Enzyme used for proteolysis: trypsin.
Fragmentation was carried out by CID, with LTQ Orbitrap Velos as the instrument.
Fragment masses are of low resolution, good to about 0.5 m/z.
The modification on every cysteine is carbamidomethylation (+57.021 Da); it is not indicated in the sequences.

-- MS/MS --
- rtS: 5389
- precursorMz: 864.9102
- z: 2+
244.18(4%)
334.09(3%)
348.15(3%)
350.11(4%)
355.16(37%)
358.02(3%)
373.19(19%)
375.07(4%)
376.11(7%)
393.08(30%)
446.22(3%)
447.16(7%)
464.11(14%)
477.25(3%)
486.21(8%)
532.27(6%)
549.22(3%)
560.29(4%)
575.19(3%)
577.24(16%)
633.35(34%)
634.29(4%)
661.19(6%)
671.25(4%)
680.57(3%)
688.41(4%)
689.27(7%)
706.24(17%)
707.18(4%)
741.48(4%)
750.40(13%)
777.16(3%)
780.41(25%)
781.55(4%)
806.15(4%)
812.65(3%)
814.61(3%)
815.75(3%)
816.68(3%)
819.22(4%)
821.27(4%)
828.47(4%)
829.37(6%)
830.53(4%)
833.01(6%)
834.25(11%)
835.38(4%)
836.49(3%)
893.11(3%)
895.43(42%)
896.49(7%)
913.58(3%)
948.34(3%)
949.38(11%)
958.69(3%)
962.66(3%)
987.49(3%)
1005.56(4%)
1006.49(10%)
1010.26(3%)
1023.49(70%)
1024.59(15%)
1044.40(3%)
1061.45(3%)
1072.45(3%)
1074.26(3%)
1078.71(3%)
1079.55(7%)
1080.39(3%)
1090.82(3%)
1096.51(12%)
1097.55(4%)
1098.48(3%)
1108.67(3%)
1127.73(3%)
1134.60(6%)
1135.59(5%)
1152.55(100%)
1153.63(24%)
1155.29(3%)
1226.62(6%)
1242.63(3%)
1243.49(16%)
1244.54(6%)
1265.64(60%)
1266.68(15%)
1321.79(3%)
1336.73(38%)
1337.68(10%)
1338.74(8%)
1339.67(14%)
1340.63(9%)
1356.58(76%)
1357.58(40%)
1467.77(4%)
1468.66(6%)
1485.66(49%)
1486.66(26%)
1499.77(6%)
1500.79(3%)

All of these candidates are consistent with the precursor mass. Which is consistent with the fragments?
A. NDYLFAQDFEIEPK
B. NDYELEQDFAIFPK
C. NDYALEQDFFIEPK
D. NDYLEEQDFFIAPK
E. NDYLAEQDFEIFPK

C, i.e. NDYALEQDFFIEPK. How many b and y ions does each candidate match? 11 for A, 8 for B, 22 for C, 7 for D and 17 for E.

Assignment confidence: 99%
Peak labels: 1152.55 y9, 1356.58 b11, 1023.49 y8, 1265.64 y10, 1485.66 b12, 895.43 y7, 1357.58 b11 M+1, 1336.73 y11, 355.16 y3-18, 633.35 y5, 393.08 b3, 1486.66 b12 M+1, 780.41 y6, 1153.63 y9 M+1, 373.19 y3, 706.24 b6, 577.24 b5, 1243.49 b10, 1266.68 y10 M+1, 1024.59 y8 M+1, 464.11 b4, 1339.67 b11-17, 750.40 y12^2, 1096.51 b9, 949.38 b8, 834.25 b7, 1006.49 y8-17, 1337.68 y11 M+1, 1340.63 b11-17 M+1, 486.21 y4, 376.11 b3-17, 447.16 b4-17, 896.49 y7 M+1, 689.27 b6-17, 1244.54 b10 M+1, 1499.77 y12, 1468.66 b12-17, 1134.60 y9-18, 1097.55 b9 M+1, 707.18 b6 M+1, 1005.56 y8-18, 560.29 b5-17, 634.29 y5 M+1, 244.18 y2, 781.55 y6 M+1, 835.38 b7 M+1, 375.07 b3-18, 688.41 b6-18, 446.22 b4-18, 549.22 a5, 1500.79 y12 M+1